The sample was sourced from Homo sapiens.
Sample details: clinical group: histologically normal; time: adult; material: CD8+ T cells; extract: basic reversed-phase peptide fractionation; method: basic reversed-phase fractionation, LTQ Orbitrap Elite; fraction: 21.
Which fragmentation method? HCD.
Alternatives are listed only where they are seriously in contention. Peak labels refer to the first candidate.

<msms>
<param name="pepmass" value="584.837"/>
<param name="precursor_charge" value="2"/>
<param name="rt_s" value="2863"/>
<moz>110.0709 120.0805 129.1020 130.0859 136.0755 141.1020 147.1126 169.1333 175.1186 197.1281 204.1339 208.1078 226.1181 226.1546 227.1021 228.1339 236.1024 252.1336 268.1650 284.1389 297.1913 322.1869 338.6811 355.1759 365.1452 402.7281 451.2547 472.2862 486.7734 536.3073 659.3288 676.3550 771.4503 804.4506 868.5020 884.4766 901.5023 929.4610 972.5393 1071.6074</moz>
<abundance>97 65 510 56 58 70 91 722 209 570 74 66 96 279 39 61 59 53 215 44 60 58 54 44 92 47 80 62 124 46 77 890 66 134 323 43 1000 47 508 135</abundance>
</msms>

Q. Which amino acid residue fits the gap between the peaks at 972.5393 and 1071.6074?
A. Peak-to-peak difference 99.0681; matches valine (V), residue mass 99.0684.

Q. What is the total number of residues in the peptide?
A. Its length is 10 residues.

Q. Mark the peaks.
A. 175.12 [y1 +R]; 322.19 [y2 +F]; 676.36 [y5 +PAW]; 338.68 [y5^2]; 804.45 [y6 +K]; 402.73 [y6^2]; 901.50 [y7 +P]; 451.25 [y7^2]; 972.54 [y8 +A]; 486.77 [y8^2]; 1071.61 [y9 +V]; 536.31 [y9^2]; 197.13 [b2 +PV]; 268.17 [b3 +A]; 659.33 [y5-NH3]; 884.48 [y7-NH3]; 169.13 [a2]; 226.15 [int. PK]; 297.19 [int. APK]; 355.18 [int. PAW]; 120.08 [immonium F]

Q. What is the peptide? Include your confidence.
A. PVAPKPAWFR (secure, 99%)

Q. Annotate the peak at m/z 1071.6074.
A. The peak at m/z 1071.6074 is y9: the last 9 residues (VAPKPAWFR), charge 1+.

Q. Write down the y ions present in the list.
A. y1, y2, y5, y6, y7, y8 and y9.